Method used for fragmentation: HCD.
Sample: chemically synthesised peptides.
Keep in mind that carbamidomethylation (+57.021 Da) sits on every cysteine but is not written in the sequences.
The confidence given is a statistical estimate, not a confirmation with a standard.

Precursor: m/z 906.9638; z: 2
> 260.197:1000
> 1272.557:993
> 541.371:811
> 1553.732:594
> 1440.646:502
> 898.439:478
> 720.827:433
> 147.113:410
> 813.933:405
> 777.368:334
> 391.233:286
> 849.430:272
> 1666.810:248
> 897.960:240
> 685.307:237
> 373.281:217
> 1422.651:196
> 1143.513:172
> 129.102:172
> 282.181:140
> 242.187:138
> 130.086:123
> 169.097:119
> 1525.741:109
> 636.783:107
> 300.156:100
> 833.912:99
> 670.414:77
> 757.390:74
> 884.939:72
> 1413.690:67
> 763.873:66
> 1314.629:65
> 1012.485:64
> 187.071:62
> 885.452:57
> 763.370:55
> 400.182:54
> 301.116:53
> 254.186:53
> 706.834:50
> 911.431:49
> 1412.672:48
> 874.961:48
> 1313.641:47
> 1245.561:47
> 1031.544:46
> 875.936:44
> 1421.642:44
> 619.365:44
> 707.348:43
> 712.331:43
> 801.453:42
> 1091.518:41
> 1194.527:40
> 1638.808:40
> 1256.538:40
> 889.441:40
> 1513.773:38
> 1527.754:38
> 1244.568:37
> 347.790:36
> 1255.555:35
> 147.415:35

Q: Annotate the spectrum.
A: {"147.113": "y1", "260.197": "y2", "373.281": "y3", "541.371": "y5", "670.414": "y6", "801.453": "y7", "1031.544": "y9", "1513.773": "y12", "757.390": "y12++", "813.933": "y13++", "187.071": "b2", "300.156": "b3", "911.431": "b7", "1143.513": "b9", "1272.557": "b10", "636.783": "b10++", "685.307": "b11++", "1440.646": "b12", "720.827": "b12++", "1553.732": "b13", "777.368": "b13++", "1666.810": "b14", "833.912": "b14++", "129.102": "y1-H2O", "130.086": "y1-NH3", "242.187": "y2-H2O", "1244.568": "a10", "1525.741": "a13", "897.960": "precursor-H2O++", "169.097": "int(PA)", "282.181": "int(PAI)", "1245.561": "a10 M+1"}

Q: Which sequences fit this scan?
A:
1) GEIYYRETMEPAILK, high, 99%

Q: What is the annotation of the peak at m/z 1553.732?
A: At m/z 1553.732 the ion is b13, which denotes the first 13 residues (GEIYYRETMEPAI), charge 1+.